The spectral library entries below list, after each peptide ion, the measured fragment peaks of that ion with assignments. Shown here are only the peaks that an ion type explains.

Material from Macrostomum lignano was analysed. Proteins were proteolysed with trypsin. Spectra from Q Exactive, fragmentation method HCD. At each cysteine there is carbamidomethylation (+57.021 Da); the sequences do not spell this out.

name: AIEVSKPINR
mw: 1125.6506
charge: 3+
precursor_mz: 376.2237
mz_values: [102.055, 112.087, 157.133, 158.092, 159.112, 175.119, 183.149, 185.128, 187.108, 198.124, 201.123, 211.108, 211.144, 215.139, 216.134, 229.118, 243.134, 250.153, 272.135, 289.161, 314.200, 325.185, 348.710, 357.716, 402.246, 407.250, 462.766, 471.772, 481.288, 482.271, 499.298, 627.393, 696.413, 697.400, 714.425, 813.493]
intensity_values: [4, 2, 100, 2, 1, 15, 3, 17, 2, 9, 41, 5, 2, 4, 37, 5, 4, 7, 5, 5, 4, 2, 1, 4, 4, 5, 9, 6, 1, 7, 93, 7, 2, 2, 31, 2]
ann: ["immonium E", "immonium R-NH3", "a2+", "y1-NH3+", "internal VS-CO", "y1+", "internal PI-CO", "b2+", "internal VS", "internal SK-H2O", "internal EV-CO", "internal EV-H2O", "internal PI", "internal IE-CO", "internal SK", "internal EV", "internal IE", "y4++", "y2-NH3+", "y2+", "y5++", "internal PIN", "y6-H2O++", "y6++", "y3+", "y7++", "y8-H2O++", "y8++", "y4-H2O+", "y4-NH3+", "y4+", "y5+", "y6-H2O+", "y6-NH3+", "y6+", "y7+"]
Estimated probability: 99%